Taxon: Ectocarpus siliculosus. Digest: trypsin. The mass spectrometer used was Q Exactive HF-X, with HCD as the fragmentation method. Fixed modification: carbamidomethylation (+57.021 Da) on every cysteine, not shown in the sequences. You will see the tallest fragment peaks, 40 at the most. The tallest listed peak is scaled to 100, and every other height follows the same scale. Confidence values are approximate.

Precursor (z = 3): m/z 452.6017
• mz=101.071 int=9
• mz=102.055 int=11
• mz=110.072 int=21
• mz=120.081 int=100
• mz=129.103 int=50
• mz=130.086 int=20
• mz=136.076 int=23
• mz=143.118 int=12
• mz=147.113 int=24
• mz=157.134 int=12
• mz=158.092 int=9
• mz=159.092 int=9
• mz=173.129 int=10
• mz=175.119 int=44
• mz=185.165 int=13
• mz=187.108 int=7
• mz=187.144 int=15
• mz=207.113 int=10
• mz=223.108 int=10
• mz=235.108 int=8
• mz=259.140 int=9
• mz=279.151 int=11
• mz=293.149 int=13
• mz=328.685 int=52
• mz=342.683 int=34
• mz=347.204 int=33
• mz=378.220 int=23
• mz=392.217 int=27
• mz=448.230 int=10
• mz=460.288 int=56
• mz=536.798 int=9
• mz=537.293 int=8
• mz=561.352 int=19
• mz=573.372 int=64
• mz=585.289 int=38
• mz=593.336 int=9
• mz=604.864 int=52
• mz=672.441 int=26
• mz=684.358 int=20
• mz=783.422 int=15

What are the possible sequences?
FSGRHVVIIATR (99%)

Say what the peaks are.
120.081 is Imm-F | 573.372 is y5 | 460.288 is y4 | 604.864 is y11^2 | 175.119 is y1 | 585.289 is b5 | 342.683 is b6^2 | 347.204 is y3 | 392.217 is b7^2 | 672.441 is y6 | 110.072 is Imm-H | 684.358 is b6 | 561.352 is y10^2 | 783.422 is b7 | 293.149 is b5^2 | 448.230 is b4 | 207.113 is a2 | 158.092 is y1-NH3 | 259.140 is y2-NH3 | 235.108 is b2

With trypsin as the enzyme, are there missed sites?
Yes; the enzyme missed 1, after R4.

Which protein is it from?
40S ribosomal protein S7 (Esi_0055_0017, D7G463), residues 606 to 617.

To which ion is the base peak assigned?
Ion Imm-F is the peak at m/z 120.081: the immonium ion of phenylalanine.

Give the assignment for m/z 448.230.
m/z 448.230, ion b4, the first 4 residues (FSGR), charge 1+.